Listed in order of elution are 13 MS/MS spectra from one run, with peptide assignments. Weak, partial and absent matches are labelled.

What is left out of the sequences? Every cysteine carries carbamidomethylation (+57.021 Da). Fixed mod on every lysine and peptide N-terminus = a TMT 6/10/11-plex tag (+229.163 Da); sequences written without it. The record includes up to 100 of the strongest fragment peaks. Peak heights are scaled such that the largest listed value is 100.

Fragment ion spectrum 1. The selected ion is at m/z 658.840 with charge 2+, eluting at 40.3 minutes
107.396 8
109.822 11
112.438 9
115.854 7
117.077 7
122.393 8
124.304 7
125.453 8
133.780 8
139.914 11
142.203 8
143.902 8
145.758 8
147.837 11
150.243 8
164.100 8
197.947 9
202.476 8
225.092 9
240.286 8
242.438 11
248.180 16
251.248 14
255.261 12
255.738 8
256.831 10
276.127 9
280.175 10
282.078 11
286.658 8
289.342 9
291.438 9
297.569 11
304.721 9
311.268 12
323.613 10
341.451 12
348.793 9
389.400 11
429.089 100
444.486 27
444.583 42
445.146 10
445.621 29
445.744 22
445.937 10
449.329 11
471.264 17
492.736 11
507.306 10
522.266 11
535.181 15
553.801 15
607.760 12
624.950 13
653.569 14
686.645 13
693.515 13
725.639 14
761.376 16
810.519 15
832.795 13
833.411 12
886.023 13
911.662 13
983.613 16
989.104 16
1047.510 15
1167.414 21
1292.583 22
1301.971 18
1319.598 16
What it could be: no peptide assigned
Observed mass: 1315.665 Da

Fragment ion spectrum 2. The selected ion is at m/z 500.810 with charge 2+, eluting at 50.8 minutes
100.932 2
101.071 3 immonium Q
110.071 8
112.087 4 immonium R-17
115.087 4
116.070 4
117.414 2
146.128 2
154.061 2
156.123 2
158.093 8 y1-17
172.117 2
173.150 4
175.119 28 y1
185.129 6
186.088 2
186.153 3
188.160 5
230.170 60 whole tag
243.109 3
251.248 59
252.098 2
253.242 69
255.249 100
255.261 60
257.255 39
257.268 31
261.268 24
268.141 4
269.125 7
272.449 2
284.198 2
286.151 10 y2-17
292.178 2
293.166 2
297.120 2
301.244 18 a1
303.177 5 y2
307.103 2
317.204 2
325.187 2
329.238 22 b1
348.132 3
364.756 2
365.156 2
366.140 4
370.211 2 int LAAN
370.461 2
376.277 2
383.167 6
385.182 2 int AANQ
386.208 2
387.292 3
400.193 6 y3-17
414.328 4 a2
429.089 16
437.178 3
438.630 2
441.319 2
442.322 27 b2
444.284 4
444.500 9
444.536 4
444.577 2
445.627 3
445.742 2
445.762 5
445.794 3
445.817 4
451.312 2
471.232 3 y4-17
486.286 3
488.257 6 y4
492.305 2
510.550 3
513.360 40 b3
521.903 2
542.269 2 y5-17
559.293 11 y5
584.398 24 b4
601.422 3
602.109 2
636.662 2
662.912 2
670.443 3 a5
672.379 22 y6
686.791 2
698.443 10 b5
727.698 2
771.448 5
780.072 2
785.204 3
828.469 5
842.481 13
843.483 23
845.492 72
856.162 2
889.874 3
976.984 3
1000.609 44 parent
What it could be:
  VLAANQR (confidence 0.90)
PTMs: only the fixed ones
Backbone bonds with an ion: 6 of 6
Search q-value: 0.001
Observed mass: 999.605 Da

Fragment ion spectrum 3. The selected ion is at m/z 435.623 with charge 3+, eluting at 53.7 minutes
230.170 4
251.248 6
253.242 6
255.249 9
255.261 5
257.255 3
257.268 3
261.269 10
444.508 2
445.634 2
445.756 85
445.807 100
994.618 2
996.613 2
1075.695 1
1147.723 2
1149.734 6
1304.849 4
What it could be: not identified
Observed mass: 1303.847 Da

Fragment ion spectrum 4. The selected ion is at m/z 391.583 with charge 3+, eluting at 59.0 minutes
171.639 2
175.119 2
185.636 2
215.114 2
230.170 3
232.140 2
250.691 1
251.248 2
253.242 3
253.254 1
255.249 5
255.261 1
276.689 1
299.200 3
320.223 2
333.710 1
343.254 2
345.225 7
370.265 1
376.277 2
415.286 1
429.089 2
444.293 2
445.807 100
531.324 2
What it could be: no peptide assigned
Observed mass: 1171.727 Da

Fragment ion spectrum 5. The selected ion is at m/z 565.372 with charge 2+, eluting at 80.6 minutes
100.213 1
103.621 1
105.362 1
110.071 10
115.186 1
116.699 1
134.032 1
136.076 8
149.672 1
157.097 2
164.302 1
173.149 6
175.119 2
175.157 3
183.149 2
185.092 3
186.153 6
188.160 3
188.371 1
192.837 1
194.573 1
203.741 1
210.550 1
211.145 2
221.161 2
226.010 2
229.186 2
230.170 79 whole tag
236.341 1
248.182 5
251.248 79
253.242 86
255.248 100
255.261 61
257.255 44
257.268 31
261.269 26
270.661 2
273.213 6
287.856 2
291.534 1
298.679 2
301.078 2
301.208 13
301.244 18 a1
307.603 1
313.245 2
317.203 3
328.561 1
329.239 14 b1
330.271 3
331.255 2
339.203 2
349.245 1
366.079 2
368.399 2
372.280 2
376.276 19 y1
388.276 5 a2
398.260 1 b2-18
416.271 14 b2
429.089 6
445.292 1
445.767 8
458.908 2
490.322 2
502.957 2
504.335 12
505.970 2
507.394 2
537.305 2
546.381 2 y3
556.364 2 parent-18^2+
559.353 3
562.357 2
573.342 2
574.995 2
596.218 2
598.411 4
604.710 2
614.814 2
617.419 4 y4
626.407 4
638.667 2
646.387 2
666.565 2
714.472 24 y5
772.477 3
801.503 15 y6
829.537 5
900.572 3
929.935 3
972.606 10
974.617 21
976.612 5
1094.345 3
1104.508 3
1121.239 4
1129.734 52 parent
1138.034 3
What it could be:
  VSPAGLK (confidence 0.65)
Observed mass: 1128.729 Da

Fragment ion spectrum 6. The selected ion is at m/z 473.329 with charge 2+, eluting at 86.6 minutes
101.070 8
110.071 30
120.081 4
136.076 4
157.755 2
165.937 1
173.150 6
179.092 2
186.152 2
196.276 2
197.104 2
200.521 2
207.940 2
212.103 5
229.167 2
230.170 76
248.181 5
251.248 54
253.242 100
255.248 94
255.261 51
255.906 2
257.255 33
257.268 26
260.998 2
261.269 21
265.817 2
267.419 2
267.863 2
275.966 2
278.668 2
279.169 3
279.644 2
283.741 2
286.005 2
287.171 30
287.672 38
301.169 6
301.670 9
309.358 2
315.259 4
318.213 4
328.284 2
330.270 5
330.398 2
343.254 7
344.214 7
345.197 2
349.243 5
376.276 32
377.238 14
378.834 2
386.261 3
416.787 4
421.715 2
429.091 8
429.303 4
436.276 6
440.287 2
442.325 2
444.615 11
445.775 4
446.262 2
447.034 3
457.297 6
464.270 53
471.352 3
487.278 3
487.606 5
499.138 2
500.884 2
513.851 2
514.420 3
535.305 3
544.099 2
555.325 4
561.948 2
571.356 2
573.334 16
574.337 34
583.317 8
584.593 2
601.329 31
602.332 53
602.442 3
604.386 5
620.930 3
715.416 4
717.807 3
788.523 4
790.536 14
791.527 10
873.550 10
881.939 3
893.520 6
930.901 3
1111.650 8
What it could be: unassigned
Observed mass: 944.643 Da

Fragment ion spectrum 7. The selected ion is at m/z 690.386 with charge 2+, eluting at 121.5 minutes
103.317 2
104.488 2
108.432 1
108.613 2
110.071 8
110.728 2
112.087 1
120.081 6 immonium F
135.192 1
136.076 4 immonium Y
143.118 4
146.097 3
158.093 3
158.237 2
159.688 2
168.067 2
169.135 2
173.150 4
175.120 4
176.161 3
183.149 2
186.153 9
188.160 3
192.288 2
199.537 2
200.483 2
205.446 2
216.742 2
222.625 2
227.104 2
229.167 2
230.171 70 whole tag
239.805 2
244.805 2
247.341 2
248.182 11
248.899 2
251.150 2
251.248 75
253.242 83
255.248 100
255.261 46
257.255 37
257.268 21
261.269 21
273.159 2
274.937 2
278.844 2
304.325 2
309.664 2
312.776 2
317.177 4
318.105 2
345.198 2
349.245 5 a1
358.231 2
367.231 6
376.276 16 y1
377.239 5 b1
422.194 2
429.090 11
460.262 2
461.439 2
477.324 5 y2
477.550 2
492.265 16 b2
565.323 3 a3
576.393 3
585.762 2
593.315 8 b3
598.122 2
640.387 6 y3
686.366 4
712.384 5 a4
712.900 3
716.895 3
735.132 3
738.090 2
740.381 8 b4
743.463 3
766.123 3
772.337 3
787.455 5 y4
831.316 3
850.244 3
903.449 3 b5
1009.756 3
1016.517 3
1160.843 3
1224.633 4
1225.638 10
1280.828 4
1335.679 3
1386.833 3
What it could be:
  FDTFYTK (confidence 0.90)
PTMs: only the fixed ones
Backbone bonds with an ion: 6 of 6
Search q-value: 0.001
Observed mass: 1378.757 Da

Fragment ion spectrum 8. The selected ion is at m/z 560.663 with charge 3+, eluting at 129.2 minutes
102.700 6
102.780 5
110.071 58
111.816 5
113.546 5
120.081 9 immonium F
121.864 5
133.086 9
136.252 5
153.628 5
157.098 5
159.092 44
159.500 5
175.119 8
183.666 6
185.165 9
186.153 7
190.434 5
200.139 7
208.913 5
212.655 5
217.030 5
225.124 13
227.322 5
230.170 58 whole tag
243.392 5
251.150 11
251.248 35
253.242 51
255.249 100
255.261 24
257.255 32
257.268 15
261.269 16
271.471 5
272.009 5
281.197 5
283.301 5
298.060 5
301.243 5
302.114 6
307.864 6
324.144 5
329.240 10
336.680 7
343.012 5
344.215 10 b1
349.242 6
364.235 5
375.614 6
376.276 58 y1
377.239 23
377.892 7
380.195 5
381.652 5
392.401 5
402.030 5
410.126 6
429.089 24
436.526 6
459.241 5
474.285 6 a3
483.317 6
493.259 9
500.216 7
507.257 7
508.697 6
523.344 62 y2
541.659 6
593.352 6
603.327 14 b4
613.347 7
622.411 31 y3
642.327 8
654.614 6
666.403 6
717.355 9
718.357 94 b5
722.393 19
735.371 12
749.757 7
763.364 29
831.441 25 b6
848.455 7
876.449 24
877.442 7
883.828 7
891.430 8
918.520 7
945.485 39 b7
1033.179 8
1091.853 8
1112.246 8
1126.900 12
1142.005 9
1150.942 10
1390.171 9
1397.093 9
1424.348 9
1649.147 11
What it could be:
  NTGTDLNLVFK (confidence 0.98)
PTMs: only the fixed ones
Backbone bonds with an ion: 8 of 10
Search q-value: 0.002
Observed mass: 1678.967 Da

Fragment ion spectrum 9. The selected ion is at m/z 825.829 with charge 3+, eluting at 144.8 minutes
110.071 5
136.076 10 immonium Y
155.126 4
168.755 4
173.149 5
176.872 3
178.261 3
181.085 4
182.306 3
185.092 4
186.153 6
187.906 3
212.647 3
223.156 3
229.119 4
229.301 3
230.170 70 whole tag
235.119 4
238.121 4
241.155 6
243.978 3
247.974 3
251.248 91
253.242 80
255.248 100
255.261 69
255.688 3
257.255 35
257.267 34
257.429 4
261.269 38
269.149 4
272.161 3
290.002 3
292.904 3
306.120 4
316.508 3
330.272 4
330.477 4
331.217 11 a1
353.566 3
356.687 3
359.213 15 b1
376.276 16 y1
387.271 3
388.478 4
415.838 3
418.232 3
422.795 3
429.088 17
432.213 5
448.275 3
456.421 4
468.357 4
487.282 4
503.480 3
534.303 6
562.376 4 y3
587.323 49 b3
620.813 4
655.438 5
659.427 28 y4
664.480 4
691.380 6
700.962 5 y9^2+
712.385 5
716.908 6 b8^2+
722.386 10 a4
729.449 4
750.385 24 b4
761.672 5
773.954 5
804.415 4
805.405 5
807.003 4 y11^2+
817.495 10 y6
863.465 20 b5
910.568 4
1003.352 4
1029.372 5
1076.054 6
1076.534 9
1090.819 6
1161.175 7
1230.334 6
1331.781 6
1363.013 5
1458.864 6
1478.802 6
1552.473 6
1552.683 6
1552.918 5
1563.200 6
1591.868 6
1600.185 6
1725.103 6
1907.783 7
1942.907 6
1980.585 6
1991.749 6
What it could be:
  EIDYLPDKLLGTPSVK (confidence 0.98)
PTMs: only the fixed ones
Backbone bonds with an ion: 10 of 15
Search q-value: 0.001
Observed mass: 2474.465 Da

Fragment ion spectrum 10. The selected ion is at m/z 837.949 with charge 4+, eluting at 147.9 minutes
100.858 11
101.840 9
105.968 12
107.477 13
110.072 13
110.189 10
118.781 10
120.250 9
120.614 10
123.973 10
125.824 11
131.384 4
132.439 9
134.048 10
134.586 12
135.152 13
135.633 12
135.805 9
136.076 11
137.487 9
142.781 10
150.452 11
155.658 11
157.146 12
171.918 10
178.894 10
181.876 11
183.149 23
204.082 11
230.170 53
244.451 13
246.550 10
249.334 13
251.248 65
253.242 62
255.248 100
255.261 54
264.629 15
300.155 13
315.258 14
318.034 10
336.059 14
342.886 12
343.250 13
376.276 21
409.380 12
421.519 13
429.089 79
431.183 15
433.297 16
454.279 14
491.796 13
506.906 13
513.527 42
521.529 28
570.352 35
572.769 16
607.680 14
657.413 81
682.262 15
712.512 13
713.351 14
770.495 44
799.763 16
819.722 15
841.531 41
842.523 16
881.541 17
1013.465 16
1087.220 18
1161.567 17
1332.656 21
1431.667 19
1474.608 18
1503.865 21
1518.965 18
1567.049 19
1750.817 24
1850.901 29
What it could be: not identified
Observed mass: 3347.767 Da

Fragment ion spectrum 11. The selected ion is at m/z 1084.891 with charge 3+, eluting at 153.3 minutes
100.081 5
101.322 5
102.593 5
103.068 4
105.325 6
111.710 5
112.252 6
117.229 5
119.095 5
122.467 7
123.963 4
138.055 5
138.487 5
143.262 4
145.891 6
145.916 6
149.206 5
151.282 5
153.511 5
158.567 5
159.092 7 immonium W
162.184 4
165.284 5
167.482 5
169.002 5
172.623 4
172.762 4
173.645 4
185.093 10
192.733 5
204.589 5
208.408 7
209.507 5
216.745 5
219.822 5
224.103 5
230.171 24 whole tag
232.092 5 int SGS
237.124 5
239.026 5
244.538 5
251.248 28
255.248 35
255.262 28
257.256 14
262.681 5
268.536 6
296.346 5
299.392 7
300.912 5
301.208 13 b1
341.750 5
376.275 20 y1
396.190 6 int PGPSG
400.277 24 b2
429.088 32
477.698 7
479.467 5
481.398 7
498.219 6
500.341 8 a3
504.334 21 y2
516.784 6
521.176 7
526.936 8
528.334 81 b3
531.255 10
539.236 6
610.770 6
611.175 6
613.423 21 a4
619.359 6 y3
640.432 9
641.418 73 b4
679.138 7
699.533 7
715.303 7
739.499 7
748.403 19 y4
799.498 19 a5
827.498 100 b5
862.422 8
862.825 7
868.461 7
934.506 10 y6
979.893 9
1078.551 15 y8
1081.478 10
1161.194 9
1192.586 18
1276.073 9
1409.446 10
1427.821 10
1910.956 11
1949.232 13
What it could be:
  AVQIWPGPSGYSCITTLNSGSVEDQK (confidence 0.90)
PTMs: only the fixed ones
Backbone bonds with an ion: 11 of 25
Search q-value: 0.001
Observed mass: 3251.651 Da

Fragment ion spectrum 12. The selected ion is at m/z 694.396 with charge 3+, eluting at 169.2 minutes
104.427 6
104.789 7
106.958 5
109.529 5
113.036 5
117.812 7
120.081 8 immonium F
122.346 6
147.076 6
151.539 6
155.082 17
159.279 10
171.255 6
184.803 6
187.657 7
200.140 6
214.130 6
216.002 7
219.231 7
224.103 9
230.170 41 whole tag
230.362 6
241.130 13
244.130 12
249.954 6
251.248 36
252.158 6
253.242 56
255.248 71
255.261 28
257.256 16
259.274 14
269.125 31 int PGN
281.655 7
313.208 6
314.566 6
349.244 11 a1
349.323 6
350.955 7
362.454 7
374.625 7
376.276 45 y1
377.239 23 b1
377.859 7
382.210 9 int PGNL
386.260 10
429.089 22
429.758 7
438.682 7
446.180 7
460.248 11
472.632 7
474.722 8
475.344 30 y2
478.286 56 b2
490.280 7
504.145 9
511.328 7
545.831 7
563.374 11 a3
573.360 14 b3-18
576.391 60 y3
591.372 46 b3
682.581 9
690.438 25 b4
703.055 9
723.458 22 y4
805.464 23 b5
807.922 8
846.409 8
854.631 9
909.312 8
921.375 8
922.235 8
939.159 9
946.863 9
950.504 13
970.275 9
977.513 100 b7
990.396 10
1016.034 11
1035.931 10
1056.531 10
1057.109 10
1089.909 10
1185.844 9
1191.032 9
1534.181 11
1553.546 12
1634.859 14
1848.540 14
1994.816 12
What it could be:
  FTIVDGDPGNLFTVK (confidence 0.99)
PTMs: only the fixed ones
Backbone bonds with an ion: 10 of 14
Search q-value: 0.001
Observed mass: 2080.166 Da

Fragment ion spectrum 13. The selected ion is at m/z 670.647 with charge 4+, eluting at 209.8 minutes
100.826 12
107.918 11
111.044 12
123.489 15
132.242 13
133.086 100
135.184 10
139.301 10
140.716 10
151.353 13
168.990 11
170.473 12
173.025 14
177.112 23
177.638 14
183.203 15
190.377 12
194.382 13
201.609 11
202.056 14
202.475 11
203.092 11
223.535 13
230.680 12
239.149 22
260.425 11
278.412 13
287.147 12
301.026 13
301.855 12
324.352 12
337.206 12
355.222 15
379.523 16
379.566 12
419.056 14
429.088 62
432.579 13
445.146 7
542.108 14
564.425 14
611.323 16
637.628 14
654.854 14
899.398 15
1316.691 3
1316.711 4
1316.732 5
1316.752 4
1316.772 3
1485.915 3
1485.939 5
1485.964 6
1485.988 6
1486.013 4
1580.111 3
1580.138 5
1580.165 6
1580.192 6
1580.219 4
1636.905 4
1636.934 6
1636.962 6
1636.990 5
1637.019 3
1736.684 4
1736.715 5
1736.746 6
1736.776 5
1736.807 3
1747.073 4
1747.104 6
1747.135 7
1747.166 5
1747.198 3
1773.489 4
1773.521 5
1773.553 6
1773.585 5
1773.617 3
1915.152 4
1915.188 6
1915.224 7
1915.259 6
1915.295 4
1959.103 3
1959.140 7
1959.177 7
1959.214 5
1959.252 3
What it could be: no peptide assigned
Observed mass: 2678.559 Da

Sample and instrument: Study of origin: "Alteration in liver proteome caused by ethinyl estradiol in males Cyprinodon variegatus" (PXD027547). Source species: Cyprinodon variegatus. The sample: run type: fraction series; material: liver; sex: male; TMT mix: 5 ethinyl estradiol 100 ng/L pools and 5 solvent control (DMSO) pools; time: 7 days exposure. The proteins had been digested by trypsin. These spectra were measured on LTQ Orbitrap Elite.